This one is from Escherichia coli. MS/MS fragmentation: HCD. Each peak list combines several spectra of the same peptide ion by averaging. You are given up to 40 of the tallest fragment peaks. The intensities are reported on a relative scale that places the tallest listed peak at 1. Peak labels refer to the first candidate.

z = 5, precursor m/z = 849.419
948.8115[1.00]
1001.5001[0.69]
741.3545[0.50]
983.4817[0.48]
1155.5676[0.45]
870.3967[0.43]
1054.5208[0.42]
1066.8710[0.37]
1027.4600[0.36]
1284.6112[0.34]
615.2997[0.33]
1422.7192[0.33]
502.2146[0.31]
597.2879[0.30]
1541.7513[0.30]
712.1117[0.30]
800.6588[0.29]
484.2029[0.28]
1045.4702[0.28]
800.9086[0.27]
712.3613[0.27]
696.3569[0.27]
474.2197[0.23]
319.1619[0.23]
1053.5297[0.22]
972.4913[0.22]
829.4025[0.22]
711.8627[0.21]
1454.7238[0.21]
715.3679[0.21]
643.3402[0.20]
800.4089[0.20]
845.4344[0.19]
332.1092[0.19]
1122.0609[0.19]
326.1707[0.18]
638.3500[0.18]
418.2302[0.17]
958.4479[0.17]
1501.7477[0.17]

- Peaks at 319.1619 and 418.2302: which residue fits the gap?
  The residue mass of valine (V) is 99.0684, which matches the gap of 99.0683.

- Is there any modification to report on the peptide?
  No modification to report.

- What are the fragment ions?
  y3 (319.1619); internal-PLD (326.1707); internal-DES (332.1092); y4 (418.2302); a5 (474.2197); b5-H2O (484.2029); b5 (502.2146); b6-H2O (597.2879); b6 (615.2997); b7-H2O (696.3569); y7 (741.3545); b8 (829.4025); y8 (870.3967); y27^3 (948.8115); b9 (958.4479); y28^3 (972.4913); y9 (983.4817); y29^3 (1001.5001); b10-H2O (1027.4600); b10 (1045.4702); y21^2 (1053.5297); y10 (1054.5208); y31^3 (1066.8710); y22^2 (1122.0609); y11 (1155.5676); y12 (1284.6112); y27^2 (1422.7192); y14 (1454.7238); y29^2 (1501.7477); y15 (1541.7513)

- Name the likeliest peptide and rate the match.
  #1 TEDGVLVDESPVSAPLDYLHGHGSLISGLETALEGHEVGDK 99%